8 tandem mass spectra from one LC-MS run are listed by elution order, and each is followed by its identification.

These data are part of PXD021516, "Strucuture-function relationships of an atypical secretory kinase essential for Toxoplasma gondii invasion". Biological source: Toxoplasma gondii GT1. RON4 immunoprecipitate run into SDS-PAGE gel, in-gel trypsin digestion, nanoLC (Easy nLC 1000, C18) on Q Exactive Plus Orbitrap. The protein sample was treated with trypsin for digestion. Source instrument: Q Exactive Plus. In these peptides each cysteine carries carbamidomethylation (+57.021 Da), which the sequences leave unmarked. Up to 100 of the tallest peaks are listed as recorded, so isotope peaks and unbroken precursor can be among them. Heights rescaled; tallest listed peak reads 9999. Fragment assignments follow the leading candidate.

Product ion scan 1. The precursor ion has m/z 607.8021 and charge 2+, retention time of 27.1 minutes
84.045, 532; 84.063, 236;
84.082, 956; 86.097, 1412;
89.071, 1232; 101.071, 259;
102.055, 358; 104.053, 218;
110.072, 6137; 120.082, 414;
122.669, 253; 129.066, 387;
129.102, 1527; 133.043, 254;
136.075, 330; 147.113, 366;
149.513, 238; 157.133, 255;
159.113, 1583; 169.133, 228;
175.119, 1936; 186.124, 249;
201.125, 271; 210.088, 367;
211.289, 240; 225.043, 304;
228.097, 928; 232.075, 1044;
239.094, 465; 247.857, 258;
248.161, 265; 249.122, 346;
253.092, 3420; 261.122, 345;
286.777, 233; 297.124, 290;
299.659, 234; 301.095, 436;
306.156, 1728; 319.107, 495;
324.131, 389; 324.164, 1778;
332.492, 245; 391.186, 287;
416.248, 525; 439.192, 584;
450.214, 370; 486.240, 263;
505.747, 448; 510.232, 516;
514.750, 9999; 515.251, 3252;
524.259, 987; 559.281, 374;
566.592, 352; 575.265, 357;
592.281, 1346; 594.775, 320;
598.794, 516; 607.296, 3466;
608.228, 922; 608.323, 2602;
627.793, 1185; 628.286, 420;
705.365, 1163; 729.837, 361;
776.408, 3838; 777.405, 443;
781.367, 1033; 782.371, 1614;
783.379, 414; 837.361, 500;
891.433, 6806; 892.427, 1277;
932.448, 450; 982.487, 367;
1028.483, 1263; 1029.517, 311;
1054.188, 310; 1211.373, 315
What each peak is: 514.750 y9²⁺ | 891.433 y8 | 110.072 imm H | 776.408 y7 | 253.092 int HD | 515.251 y9²⁺ iso1 | 175.119 y1 | 324.164 b3 | 306.156 b3-H2O | 159.113 a2 | 86.097 imm L/I | 592.281 y5 | 1028.483 y9 | 705.365 y6 | 232.075 int CA | 439.192 b4 | 598.794 precursor-H2O²⁺ | 510.232 b5 | 505.747 y9-H2O²⁺ | 777.405 y7 iso1 | 324.131 int HDA | 575.265 y5-NH3 | 133.043 imm C(cam)
Proposed peptide: SVHDALCAVSR, probability 99%

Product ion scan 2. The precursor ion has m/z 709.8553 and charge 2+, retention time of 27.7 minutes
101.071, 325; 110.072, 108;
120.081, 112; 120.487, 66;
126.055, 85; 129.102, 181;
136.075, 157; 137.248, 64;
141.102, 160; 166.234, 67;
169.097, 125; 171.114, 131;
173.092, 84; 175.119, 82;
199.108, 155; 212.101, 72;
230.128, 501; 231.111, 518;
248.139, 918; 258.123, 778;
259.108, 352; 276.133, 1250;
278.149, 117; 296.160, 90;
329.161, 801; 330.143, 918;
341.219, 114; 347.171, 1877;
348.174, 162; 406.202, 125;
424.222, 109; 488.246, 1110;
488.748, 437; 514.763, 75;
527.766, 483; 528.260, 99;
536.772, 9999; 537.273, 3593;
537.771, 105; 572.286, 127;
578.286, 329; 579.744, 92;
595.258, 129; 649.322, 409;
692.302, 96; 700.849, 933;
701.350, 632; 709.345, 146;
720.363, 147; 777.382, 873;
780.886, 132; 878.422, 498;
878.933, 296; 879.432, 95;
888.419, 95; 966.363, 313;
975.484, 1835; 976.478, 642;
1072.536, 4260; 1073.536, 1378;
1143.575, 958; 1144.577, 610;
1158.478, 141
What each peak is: 536.772 y12²⁺ | 1072.536 y12 | 537.273 y12²⁺ iso1 | 347.171 b3 | 975.484 y11 | 1073.536 y12 iso1 | 276.133 b2 | 488.246 y11²⁺ | 1143.575 y13 | 700.849 precursor-H2O²⁺ | 248.139 a2 | 330.143 b3-NH3 | 777.382 y9 | 329.161 b3-H2O | 258.123 b2-H2O | 701.350 precursor-H2O²⁺ iso1 | 1144.577 y13 iso1 | 878.422 y10 | 527.766 y12-H2O²⁺ | 488.748 y11²⁺ iso1 | 649.322 y7 | 259.108 b2-NH3 | 578.286 y6 | 101.071 a1 | 348.174 b3 iso1 | 141.102 int AP-CO | 199.108 int PT | 720.363 y8 | 171.114 int PT-CO | 572.286 y13²⁺ | 406.202 y4 | 169.097 int AP | 278.149 int PPT-H2O | 120.081 imm F | 537.771 y12²⁺ iso2 | 528.260 y12-NH3²⁺ | 879.432 y10 iso1 | 296.160 int PPT | 173.092 int AT | 175.119 y1
Proposed peptide: QFAPPTGAATASGSR, probability 99%

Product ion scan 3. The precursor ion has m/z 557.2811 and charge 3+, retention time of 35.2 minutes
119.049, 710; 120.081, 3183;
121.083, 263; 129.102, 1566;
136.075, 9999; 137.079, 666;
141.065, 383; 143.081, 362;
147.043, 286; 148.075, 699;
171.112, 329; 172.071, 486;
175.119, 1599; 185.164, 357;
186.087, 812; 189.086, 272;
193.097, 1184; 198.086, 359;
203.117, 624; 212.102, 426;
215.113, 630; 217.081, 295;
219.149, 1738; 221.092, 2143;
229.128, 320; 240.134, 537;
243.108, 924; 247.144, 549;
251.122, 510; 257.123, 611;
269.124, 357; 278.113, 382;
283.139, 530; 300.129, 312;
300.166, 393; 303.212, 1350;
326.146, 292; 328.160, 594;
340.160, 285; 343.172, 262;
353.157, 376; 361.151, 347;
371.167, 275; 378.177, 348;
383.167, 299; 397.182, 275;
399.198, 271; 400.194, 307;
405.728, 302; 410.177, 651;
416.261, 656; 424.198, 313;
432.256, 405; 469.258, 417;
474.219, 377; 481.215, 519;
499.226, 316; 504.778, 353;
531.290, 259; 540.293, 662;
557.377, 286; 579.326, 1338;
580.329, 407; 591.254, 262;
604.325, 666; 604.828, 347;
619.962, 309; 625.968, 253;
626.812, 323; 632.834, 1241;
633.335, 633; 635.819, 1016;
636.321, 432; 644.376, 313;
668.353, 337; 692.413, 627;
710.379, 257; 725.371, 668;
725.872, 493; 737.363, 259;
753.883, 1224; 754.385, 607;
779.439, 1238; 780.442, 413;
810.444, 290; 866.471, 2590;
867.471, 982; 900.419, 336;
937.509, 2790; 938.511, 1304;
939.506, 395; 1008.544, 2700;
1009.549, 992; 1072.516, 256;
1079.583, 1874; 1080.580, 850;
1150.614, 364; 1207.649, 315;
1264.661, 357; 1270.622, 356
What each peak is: 136.075 imm Y | 120.081 imm F | 937.509 y8 | 1008.544 y9 | 866.471 y7 | 221.092 b2 | 1079.583 y10 | 175.119 y1 | 303.212 y2 | 579.326 y4 | 938.511 y8 iso1 | 632.834 y13²⁺ | 779.439 y6 | 753.883 y17²⁺ | 193.097 a2 | 1009.549 y9 iso1 | 867.471 y7 iso1 | 243.108 int GGGA | 1080.580 y10 iso1 | 186.087 int GGA | 725.371 y16²⁺ | 137.079 imm Y iso1 | 604.325 y12²⁺ | 540.293 y10²⁺ | 633.335 y13²⁺ iso1 | 692.413 y5 | 257.123 int AGGA | 754.385 y17²⁺ iso1 | 725.872 y16²⁺ iso1 | 172.071 int GGG | 469.258 y8²⁺ | 780.442 y6 iso1 | 580.329 y4 iso1 | 432.256 y3 | 939.506 y8 iso2 | 278.113 b3 | 1150.614 y11 | 143.081 int AA | 1264.661 y13 | 504.778 y9²⁺ | 604.828 y12²⁺ iso1 | 668.353 y14²⁺ | 1207.649 y12 | 121.083 imm F iso1 | 591.254 b8 | 531.290 y10-H2O²⁺
Proposed peptide: YGGGAGGAAAASSLFEKR, probability 99%

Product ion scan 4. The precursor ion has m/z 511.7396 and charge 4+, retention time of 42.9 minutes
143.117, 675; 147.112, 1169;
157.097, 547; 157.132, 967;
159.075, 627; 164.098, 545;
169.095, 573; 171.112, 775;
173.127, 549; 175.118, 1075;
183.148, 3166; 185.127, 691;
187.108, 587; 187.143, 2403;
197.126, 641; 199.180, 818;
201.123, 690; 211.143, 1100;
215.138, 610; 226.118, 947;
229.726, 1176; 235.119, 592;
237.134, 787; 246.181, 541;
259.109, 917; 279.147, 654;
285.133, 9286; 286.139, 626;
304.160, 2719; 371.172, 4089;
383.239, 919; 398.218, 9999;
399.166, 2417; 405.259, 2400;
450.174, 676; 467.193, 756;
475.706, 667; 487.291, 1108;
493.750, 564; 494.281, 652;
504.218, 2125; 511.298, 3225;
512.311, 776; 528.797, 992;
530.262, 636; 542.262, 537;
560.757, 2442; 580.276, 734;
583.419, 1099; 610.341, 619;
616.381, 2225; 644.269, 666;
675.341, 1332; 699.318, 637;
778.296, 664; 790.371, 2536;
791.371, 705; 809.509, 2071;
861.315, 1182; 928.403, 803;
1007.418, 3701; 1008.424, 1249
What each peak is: 1007.418 y8 | 790.371 y6 | 560.757 y9²⁺ | 504.218 y8²⁺ | 675.341 y5 | 1008.424 y8 iso1 | 147.112 y1 | 383.239 y3 | 467.193 b5 | 580.276 b6 | 791.371 y6 iso1 | 450.174 b5-NH3 | 475.706 y7²⁺ | 494.281 y4-H2O | 246.181 y2
Proposed peptide: NGAHSICAILGCDYEHVK, probability 99%

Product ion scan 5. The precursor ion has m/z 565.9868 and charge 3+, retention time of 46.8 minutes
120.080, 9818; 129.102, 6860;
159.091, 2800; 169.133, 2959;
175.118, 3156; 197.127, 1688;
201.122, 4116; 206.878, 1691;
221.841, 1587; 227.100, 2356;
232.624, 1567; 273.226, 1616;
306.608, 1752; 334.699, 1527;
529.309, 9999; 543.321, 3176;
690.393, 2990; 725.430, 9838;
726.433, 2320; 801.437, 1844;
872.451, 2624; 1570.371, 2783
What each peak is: 529.309 y5 | 725.430 y7 | 120.080 imm F | 201.122 int LS | 175.118 y1 | 169.133 int VP-CO | 872.451 b8 | 726.433 y7 iso1 | 197.127 int VP
Proposed peptide: KPADFEIAVPVPLSGR, probability 90%

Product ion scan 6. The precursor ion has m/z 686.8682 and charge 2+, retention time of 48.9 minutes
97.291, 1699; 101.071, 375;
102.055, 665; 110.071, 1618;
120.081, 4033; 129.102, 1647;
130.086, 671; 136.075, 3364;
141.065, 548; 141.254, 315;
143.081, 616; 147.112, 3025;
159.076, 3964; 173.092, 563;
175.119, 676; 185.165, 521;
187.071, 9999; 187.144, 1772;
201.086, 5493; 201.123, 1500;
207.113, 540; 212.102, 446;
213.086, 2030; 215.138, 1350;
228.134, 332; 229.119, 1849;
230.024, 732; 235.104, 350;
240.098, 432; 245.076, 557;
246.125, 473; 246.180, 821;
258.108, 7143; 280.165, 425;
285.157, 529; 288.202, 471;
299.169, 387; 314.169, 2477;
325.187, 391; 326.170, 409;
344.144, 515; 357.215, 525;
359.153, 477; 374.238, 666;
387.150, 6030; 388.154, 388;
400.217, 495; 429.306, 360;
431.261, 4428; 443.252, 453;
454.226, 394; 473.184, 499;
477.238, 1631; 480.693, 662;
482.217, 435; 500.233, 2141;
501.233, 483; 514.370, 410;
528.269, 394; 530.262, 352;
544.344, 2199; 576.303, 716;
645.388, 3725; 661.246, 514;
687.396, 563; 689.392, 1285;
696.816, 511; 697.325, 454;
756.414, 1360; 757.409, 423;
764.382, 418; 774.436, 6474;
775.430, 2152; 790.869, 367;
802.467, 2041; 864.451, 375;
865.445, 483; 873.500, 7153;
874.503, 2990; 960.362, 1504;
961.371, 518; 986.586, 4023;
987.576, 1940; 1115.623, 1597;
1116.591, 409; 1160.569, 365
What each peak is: 187.071 b2 | 873.500 y8 | 258.108 b3 | 774.436 y7 | 387.150 b4 | 201.086 int AE | 431.261 y4 | 986.586 y9 | 159.076 a2 | 645.388 y6 | 147.112 y1 | 874.503 y8 iso1 | 314.169 int AEL | 544.344 y5 | 500.233 b5 | 229.119 int VE | 187.144 int TL-CO | 129.102 y1-H2O | 1115.623 y10 | 201.123 int VE-CO | 215.138 int TL | 246.180 y2 | 130.086 y1-NH3 | 374.238 y3 | 102.055 imm E | 143.081 int AA | 173.092 int AE-CO | 285.157 int GQV | 357.215 y3-NH3 | 400.217 int TLGQ | 501.233 b5 iso1 | 359.153 a4 | 443.252 int LVET | 240.098 b3-H2O | 388.154 b4 iso1 | 299.169 int LGQ | 101.071 imm Q | 228.134 int QV
Proposed peptide: DAAELVETLGQVK, probability 99%

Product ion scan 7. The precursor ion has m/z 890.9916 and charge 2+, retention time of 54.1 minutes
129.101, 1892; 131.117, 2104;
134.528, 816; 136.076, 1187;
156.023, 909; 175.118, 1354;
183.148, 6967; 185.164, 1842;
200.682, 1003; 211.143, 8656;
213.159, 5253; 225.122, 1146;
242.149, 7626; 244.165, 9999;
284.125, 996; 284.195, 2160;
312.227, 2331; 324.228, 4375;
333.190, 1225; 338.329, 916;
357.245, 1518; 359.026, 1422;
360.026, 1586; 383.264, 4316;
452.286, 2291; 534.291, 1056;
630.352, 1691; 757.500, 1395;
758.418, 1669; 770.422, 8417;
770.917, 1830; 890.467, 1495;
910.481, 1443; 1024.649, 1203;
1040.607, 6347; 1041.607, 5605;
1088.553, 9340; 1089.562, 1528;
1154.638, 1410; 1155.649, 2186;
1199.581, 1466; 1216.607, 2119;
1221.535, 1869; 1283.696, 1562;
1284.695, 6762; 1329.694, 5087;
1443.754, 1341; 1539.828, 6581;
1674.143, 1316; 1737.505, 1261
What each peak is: 244.165 y2 | 1088.553 y10 | 211.143 int PL | 770.422 y14²⁺ | 242.149 b2 | 183.148 int PL-CO | 1539.828 y14 | 1329.694 y12 | 324.228 int PLL | 452.286 b4 | 1216.607 y11 | 129.101 y1-H2O | 770.917 y14²⁺ iso1 | 630.352 y5 | 758.418 y7 | 1089.562 y10 iso1 | 357.245 y3 | 1199.581 y11-NH3 | 910.481 b8 | 225.122 b2-NH3
Proposed peptide: LQPLLQGCLGAWSLPK, probability 99%

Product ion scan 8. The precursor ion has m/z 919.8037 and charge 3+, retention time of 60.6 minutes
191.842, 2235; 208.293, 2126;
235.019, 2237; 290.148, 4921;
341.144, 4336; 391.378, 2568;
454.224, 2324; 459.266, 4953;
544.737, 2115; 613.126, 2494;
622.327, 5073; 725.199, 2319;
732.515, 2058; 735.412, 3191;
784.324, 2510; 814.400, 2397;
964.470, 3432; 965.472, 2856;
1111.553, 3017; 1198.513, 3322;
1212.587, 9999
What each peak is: 1212.587 y10 | 622.327 y5 | 459.266 y4 | 290.148 b3 | 341.144 int PDQ | 964.470 y8 | 735.412 y6 | 1111.553 y9 | 965.472 y8 iso1 | 814.400 b8 | 454.224 int PDQI
Proposed peptide: AAFAPDQIPVSFSTITFNDIYGVQR, probability 90%